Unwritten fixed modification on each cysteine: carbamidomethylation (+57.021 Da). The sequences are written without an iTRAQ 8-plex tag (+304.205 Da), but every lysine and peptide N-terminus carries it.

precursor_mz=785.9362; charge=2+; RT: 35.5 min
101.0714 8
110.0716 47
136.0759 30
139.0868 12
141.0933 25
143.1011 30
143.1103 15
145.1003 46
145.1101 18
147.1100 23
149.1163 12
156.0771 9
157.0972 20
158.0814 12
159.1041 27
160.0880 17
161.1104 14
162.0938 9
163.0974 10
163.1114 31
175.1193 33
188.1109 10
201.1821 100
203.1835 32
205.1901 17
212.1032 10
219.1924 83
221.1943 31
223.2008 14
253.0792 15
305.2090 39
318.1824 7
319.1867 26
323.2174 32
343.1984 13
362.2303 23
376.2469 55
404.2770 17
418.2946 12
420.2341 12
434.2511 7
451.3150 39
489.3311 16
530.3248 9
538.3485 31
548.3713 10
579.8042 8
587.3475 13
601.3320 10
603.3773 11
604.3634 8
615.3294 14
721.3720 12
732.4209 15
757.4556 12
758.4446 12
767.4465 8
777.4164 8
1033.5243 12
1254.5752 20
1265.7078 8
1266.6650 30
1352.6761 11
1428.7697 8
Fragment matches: 451.3150 y1 | 538.3485 y2 | 420.2341 y4(2+) | 376.2469 b1 | 489.3311 b2 | 603.3773 b3 | 732.4209 b4 | 1033.5243 b6 | 777.4164 precursor-NH3(2+)
Rank 1: ALNEWDSK
ID confidence: fairly confident
Next best: nothing close
PTMs: only the fixed ones
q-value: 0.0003
Neutral mass: 1569.858 Da
Residues the ladder does not order: W5-D6

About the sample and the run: The sample was taken from Penaeus vannamei. Experimental condition: material: hepatopancreas; treatment: white spot syndrome virus infection; time: 12 h post infection. The enzyme used for digestion was trypsin. Data acquired on Q Exactive HF.